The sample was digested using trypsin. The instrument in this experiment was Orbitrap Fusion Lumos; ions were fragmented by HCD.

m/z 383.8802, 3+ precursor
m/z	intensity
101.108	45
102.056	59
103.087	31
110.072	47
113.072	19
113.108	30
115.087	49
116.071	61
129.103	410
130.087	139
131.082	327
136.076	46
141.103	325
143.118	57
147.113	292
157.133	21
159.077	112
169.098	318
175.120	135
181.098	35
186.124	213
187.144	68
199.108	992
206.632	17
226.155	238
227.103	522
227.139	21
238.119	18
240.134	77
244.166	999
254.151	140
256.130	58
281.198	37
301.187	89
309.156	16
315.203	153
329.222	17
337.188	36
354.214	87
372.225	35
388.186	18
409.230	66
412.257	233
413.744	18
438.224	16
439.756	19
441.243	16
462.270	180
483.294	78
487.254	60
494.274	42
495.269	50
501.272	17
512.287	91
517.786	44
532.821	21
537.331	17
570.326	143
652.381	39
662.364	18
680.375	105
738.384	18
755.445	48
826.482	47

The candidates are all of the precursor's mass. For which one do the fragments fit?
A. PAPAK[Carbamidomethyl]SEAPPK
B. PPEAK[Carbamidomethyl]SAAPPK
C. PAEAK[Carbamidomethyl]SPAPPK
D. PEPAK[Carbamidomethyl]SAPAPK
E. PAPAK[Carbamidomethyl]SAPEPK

D (PEPAK[Carbamidomethyl]SAPAPK).

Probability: 0.90
Fragment matches: y1 (147.113) | y2 (244.166) | y3 (315.203) | y4 (412.257) | y4²⁺ (206.632) | y5 (483.294) | y6 (570.326) | y7 (755.445) | y8 (826.482) | y8²⁺ (413.744) | y9²⁺ (462.270) | b2 (227.103) | b7 (738.384) | y1-H2O (129.103) | y1-NH3 (130.087) | y2-H2O (226.155) | y2-NH3 (227.139) | y10-H2O²⁺ (517.786) | a2 (199.108) | internal SA-CO (131.082) | internal PA-CO (141.103) | internal SA (159.077) | internal PA (169.098) | internal SAP-H2O (238.119) | internal APA (240.134) | internal SAP (256.130) | internal APAP (337.188) | internal PAK[Carbamidomethyl] (354.214) | internal PAK[Carbamidomethyl]S (441.243) | internal PAK[Carbamidomethyl]SA (512.287) | imm(K) (101.108) | imm(E) (102.056)